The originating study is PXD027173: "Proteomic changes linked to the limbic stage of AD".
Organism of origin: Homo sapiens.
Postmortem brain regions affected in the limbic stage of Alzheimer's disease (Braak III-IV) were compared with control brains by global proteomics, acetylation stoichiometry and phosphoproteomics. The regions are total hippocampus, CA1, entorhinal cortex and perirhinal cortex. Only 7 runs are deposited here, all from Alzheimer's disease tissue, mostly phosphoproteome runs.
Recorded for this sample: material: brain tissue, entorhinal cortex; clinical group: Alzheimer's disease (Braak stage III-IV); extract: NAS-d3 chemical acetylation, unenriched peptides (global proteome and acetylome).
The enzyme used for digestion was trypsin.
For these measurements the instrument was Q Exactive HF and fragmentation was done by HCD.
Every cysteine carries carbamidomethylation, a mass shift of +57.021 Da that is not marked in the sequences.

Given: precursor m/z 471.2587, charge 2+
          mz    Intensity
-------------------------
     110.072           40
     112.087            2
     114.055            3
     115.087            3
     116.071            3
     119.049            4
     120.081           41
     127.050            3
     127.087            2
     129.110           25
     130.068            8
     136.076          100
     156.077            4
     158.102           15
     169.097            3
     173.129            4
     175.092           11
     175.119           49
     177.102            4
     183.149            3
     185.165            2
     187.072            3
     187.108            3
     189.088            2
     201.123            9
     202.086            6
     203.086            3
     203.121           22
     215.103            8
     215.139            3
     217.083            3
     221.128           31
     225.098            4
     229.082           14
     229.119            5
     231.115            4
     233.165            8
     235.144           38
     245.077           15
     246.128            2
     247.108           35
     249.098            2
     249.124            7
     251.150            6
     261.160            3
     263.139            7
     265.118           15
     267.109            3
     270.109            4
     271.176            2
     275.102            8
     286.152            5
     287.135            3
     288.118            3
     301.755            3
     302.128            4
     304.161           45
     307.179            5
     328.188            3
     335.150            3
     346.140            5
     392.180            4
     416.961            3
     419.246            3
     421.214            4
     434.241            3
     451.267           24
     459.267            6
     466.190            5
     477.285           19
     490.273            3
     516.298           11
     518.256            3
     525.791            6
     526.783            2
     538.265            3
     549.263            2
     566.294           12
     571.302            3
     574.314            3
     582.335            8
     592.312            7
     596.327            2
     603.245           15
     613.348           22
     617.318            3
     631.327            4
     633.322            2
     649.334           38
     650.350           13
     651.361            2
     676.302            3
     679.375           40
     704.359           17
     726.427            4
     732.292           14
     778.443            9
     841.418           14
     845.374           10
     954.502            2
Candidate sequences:
* YVLDYLR	very strong, 99%
Precursor error: +1.1 ppm
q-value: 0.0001
From protein: BTB/POZ domain-containing protein KCTD8 (KCTD8, Q6ZWB6)
Residues: 108-114
Protein's organism: Homo sapiens
Fragment ions: 112.087 = R-NH3 immonium | 136.076 = Y immonium | 175.119 = y1 | 235.144 = a2 | 263.139 = b2 | 271.176 = y2-NH3 | 328.188 = int(VLD) | 392.180 = int(LDY) | 434.241 = y3-NH3 | 451.267 = y3 | 549.263 = y4-NH3 | 566.294 = y4 | 679.375 = y5 | 778.443 = y6